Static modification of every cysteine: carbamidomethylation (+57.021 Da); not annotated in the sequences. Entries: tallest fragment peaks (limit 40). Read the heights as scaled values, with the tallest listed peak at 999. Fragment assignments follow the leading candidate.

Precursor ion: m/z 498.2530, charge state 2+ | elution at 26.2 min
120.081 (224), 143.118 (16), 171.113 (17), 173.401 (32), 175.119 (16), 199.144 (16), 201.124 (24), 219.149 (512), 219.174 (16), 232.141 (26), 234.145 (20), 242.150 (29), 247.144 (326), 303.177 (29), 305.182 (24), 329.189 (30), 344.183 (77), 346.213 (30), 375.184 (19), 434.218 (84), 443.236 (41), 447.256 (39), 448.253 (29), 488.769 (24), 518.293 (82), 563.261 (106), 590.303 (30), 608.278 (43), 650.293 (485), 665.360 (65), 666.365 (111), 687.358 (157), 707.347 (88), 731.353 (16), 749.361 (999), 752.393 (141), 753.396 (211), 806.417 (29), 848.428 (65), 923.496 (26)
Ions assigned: Imm-F (120.081), y1 (175.119), int(VV) (199.144), a2 (219.149), y2 (232.141), b2 (247.144), y3 (303.177), b3 (346.213), y7^2+ (375.184), y4 (434.218), y5 (563.261), y6 (650.293), y7-18 (731.353), y7 (749.361), y8 (848.428)
Leading candidate: FVVSEMAGR
Confidence: very high
Also possible: none close
Modifications: none
Elemental formula: C43H70N12O13S
Calculated mass: 994.4906 Da
Precursor error: +0.8 ppm
Bond coverage: 8 of 8
Taxon: Ferrimicrobium acidiphilum
Observed mass: 994.491 Da
Further peaks fit a co-eluting peptide: AGLSFAAAASK (2+), giving y2 (234.145), b3 (242.150), y3 (305.182), y5 (447.256), y6 (518.293), y7 (665.360), y8 (752.393)

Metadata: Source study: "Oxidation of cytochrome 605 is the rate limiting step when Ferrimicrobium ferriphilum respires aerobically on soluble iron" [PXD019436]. Sampled organism(s): Ferrimicrobium acidiphilum DSM 19497. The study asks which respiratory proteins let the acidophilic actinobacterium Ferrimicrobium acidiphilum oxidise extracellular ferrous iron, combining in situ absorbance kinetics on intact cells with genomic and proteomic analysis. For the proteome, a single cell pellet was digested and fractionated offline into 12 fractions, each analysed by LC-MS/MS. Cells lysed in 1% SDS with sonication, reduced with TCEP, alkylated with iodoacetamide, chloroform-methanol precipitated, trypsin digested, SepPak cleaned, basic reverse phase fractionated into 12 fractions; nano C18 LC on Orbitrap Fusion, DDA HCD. The digest was prepared with trypsin. The instrument in this experiment was Orbitrap Fusion; ions were fragmented by HCD.